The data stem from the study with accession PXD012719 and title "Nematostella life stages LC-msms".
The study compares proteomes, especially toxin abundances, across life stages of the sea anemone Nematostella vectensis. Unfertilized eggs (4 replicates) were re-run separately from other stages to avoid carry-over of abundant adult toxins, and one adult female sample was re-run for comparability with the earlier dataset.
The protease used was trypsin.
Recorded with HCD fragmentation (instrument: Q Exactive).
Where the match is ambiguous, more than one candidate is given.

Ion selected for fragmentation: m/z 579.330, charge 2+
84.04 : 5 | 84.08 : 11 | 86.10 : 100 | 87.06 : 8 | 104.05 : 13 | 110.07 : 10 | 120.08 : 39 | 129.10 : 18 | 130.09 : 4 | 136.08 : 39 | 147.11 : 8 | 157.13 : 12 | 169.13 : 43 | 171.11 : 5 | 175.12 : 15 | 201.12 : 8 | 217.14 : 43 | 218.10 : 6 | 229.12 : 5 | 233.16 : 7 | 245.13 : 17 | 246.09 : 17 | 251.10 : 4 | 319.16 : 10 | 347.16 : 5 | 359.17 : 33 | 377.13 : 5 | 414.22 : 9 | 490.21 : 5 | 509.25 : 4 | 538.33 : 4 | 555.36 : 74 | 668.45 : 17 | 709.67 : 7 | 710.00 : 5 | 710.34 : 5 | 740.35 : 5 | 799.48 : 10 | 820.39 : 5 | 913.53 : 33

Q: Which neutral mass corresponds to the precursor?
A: 1156.645 Da, from (m/z − 1.00728) × 2.

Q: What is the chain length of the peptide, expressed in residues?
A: Peptide length = 10 residues.

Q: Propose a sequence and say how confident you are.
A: LMNMIPIGIR, probability 99%

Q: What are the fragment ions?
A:
  86.10 imm(L/I)
  87.06 imm(N)
  104.05 imm(M)
  171.11 IG internal
  175.12 y1
  217.14 a2
  218.10 MN-CO internal
  245.13 b2
  246.09 MN internal
  359.17 b3
  377.13 MNM internal
  490.21 b4
  538.33 y5-NH3
  555.36 y5
  668.45 y6
  799.48 y7
  913.53 y8